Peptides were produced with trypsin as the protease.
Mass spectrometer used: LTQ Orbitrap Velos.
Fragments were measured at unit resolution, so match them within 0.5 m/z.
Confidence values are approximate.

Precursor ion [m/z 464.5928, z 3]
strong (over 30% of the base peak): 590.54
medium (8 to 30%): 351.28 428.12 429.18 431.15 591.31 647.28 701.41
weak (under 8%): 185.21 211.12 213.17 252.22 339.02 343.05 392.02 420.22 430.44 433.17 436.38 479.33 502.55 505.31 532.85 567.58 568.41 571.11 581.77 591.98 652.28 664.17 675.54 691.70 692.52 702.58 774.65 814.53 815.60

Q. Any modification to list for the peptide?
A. No modification to report.

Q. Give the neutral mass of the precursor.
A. The expression (m/z − 1.00728) × 3 evaluates to 1390.757 Da.

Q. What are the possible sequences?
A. VIDIHIPVNSER
Est. probability: 99%
Could also be: none in contention

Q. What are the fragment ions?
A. 505.31 [y4], 701.41 [y6], 351.28 [y6++], 814.53 [y7], 532.85 [y9++], 590.54 [y10++], 647.28 [y11++], 213.17 [b2], 185.21 [a2], 702.58 [y6 M+1], 815.60 [y7 M+1]

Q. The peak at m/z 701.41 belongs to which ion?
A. The peak at m/z 701.41 is the ion y6, which here means the last 6 residues (PVNSER), charge 1+.

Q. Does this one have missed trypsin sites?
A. No, none.

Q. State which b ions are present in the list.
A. b2.

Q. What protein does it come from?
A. Zinc finger CCCH domain-containing protein 41 (At3g27700, Q9LVX1), residues 465 to 476 (not unique: other genes encoding it, 1).